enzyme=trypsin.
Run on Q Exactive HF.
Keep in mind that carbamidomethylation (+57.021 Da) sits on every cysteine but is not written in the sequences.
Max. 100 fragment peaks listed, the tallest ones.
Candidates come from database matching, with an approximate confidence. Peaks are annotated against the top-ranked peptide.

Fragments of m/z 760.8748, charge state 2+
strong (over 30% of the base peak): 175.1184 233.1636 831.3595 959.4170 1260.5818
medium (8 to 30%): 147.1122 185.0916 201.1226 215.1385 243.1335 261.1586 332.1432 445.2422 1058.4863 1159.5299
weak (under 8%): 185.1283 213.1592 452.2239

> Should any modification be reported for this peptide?
Modifications to report: none.

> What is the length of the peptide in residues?
13 amino acid residues.

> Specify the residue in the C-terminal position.
R (arginine).

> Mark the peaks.
175.1184,y1
201.1226,int. TV
233.1636,a2
261.1586,b2
445.2422,b4-H2O
452.2239,y4
831.3595,y7
959.4170,y8
1058.4863,y9
1159.5299,y10
1260.5818,y11

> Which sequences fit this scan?
LFTTVQSYEYGGR - 99%

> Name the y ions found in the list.
y1, y4, y7, y8, y9, y10 and y11.